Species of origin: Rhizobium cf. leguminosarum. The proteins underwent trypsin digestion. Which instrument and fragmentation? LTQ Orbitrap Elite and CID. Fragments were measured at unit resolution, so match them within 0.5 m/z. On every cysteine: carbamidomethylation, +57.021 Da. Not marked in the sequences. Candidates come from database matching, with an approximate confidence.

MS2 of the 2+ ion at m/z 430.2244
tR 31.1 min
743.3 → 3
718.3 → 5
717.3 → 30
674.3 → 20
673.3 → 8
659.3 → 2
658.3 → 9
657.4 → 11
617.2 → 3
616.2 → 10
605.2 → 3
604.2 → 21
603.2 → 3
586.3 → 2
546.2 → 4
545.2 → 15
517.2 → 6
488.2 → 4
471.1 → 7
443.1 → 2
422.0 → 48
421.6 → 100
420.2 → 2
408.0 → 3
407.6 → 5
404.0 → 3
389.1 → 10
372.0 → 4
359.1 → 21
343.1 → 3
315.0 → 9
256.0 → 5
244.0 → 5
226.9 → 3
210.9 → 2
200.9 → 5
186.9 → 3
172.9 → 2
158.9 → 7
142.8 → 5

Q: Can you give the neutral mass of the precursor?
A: 858.434 Da, where the mass equals 2 times (m/z − 1.00728).

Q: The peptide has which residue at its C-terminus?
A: R = arginine.

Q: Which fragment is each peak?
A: b2 = 244.0, b3 = 315.0, y3 = 389.1, precursor-NH3++ = 422.0, a5 = 443.1, y4 = 488.2, y5 = 545.2, y5 isotope = 546.2, y6 = 616.2, y6 isotope = 617.2, y7 = 673.3

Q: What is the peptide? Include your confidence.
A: WGAGVVDR, probability 99%

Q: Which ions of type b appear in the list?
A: b2 and b3.

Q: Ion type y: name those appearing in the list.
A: y3, y4, y5, y6 and y7.